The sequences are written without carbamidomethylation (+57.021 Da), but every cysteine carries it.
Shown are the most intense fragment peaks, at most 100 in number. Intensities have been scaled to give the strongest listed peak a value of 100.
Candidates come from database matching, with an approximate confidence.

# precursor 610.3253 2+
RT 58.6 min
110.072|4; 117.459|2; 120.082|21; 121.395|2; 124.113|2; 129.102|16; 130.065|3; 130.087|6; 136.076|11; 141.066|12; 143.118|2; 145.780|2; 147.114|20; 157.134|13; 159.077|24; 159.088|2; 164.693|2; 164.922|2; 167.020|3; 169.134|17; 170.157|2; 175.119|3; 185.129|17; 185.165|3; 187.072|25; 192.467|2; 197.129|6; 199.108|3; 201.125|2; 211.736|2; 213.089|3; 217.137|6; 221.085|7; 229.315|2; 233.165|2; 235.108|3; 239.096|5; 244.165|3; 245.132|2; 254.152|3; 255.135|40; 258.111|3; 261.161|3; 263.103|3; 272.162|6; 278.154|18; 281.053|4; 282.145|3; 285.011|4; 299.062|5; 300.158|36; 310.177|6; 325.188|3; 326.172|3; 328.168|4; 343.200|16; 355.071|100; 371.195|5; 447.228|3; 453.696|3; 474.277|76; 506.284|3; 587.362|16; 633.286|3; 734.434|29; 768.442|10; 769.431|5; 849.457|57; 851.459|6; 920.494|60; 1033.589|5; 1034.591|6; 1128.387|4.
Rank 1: N(deam)ALADFLPVMK (99%)
Modifications: deamidation on N1; Theoretical neutral mass: 1218.6318 Da; Precursor mass error: +3.4 ppm; Source protein: Mediator of RNA polymerase II transcription subunit 23 (MED23, Q9ULK4); Residues: 387-397; Species: Homo sapiens; Observed mass: 1218.636 Da; Order not fixed by the main ion series: N1-A2, P8-V9
Fragment annotation:
120.082  F immonium
129.102  y1-H2O+
130.087  y1-NH3+
147.114  y1+
157.134  int. AL-CO
159.077  a2+
169.134  int. PV-CO
185.129  int. AL
187.072  b2+
197.129  int. PV
233.165  int. FL-CO
235.108  int. DF-CO
261.161  int. FL
263.103  int. DF
272.162  a3+
278.154  y2+
282.145  b3-H2O+
300.158  b3+
343.200  a4+
371.195  b4+
447.228  int. LADF
474.277  y4+
587.362  y5+
633.286  b6+
734.434  y6+
849.457  y7+
920.494  y8+
1033.589  y9+
1034.591  y9+ 13C

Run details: organism=Homo sapiens. The protein sample was treated with trypsin for digestion. Fragmentation mode: HCD.